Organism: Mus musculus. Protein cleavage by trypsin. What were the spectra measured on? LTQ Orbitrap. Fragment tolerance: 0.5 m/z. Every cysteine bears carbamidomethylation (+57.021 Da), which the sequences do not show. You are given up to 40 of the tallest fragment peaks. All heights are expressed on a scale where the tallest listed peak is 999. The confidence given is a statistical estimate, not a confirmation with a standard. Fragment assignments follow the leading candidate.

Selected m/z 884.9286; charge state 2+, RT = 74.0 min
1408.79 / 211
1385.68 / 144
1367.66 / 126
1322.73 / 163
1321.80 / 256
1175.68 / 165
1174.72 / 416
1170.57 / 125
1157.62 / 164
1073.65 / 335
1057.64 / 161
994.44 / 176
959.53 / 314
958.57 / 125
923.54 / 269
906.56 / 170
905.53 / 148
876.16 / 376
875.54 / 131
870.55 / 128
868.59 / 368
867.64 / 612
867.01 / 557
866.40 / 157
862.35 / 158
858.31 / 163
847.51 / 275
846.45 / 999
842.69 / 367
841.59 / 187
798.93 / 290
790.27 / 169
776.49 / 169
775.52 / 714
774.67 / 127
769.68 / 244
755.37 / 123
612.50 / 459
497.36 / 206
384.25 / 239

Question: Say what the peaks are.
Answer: y3 at 384.25, y4 at 497.36, y5 at 612.50, y13 2+ at 755.37, y6 at 775.52, y6 iso1 at 776.49, y14 2+ at 798.93, y7 at 846.45, y7 iso1 at 847.51, parent-H2O 2+ at 876.16, b9-H2O at 905.53, b9-NH3 at 906.56, b9 at 923.54, y8 at 959.53, b10 at 994.44, y9 at 1073.65, b11 at 1157.62, y10 at 1174.72, y10 iso1 at 1175.68, y11 at 1321.80, y11 iso1 at 1322.73, b13-H2O at 1367.66, b13 at 1385.68, y12 at 1408.79

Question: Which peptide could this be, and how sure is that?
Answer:
- TASTSFTNIAYDLCAK(+6)	99%

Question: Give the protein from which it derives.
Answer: Heparan sulfate 2-O-sulfotransferase 1 (Hs2st1, Q8R3H7), residues 84 to 99.

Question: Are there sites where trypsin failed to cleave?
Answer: The peptide contains none.

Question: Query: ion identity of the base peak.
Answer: That peak, m/z 846.45, is y7: the last 7 residues (AYDLCAK), charge 1+.